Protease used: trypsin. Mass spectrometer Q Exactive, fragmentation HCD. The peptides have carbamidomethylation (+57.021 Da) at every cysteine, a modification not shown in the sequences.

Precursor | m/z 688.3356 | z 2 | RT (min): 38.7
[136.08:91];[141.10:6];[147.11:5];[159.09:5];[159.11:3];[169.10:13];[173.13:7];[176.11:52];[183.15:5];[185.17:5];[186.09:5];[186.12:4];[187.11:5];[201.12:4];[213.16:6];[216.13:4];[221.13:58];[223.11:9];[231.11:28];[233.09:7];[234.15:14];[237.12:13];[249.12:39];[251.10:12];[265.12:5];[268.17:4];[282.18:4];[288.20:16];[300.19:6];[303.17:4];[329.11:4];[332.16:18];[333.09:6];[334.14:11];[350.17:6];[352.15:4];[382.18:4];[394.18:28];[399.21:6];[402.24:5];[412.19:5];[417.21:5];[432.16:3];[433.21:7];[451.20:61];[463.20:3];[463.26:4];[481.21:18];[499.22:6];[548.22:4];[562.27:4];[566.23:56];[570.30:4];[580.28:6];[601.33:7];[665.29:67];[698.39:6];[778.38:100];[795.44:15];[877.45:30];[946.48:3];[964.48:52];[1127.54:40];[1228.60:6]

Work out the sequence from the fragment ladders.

With a charge of 2+, the precursor at m/z 688.3356 amounts to 1374.657 Da as a neutral molecule.

y series | from C-terminus | start H2O + H+ (19.018):
y1 147.11: +128.09 = K
y2 234.15: +87.04 = S
y3 394.18: +160.03 = C(+57.02)
y4 451.20: +57.02 = G
y5 566.23: +115.03 = D
y6 665.29: +99.06 = V
y7 778.38: +113.09 = L/I
y8 877.45: +99.07 = V
y9 964.48: +87.03 = S
y10 1127.54: +163.06 = Y
y11 1228.60: +101.06 = T
Whole peptide (MH+) minus the last y ion: 147.06 = F

Starting from a proton (1.007), the b series reads from the N-terminus:
b2 249.12: +248.11 = a gap, perhaps F + T
b3 412.19: +163.07 = Y
b4 499.22: +87.03 = S

Peptide match FTYSVLVDGCSK; calc. mass 1374.649 Da. Caveat: nothing in these steps tells L from I.

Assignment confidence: firm
What each peak is: imm(Y) (136.08) | y1 (147.11) | int. SV-CO (159.11) | int. SV-H2O (169.10) | int. VL-CO (185.17) | int. SV (187.11) | int. VL (213.16) | y2-H2O (216.13) | a2 (221.13) | int. YS-CO (223.11) | b2-H2O (231.11) | int. YS-H2O (233.09) | y2 (234.15) | int. TY-CO (237.12) | b2 (249.12) | int. YS (251.10) | int. TY (265.12) | int. SVL-H2O (282.18) | int. SVL (300.19) | int. YSV-H2O (332.16) | int. DGC (333.09) | int. TYS-H2O (334.14) | int. YSV (350.17) | int. TYS (352.15) | y3 (394.18) | b3 (412.19) | int. VDGC (432.16) | y4 (451.20) | int. YSVL (463.26) | b4-H2O (481.21) | b4 (499.22) | y5-H2O (548.22) | y5 (566.23) | b5-H2O (580.28) | y6 (665.29) | y7 (778.38) | y8 (877.45) | y9-H2O (946.48) | y9 (964.48) | y10 (1127.54) | y11 (1228.60)